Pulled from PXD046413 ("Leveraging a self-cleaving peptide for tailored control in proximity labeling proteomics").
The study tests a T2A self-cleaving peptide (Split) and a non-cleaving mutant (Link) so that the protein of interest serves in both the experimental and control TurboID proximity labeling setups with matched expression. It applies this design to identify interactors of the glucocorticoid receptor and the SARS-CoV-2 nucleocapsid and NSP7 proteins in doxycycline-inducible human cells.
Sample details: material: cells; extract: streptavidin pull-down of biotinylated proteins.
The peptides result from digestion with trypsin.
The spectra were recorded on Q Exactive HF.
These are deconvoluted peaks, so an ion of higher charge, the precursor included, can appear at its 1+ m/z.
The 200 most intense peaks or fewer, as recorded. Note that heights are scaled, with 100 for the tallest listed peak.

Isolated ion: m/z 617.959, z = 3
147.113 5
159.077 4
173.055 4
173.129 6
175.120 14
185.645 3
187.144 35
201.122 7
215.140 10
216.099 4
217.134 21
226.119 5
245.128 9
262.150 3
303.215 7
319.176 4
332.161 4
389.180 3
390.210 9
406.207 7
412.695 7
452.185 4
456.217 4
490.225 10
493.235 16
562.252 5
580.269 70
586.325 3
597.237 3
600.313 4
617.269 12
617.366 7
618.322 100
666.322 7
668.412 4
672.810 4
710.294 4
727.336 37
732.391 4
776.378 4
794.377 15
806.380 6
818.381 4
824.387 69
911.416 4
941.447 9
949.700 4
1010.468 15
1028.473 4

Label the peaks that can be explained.
175.12 = y1, 187.14 = a2, 215.14 = b2, 217.13 = internal-PF-CO, 245.13 = internal-PF, 319.18 = y3, 332.16 = internal-FSP, 389.18 = y4-NH3, 406.21 = y4, 412.70 = y8^2, 452.19 = internal-QAHD, 456.22 = y9^2, 493.24 = y5, 562.25 = y6-H2O, 580.27 = y6, 666.32 = b6, 727.34 = y7, 776.38 = b7-H2O, 794.38 = b7, 806.38 = y8-H2O, 824.39 = y8, 911.42 = y9, 941.45 = b8, 1010.47 = b9-H2O, 1028.47 = b9

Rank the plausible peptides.
TLQAHDQFSPFSSSSGR
ID confidence: 99%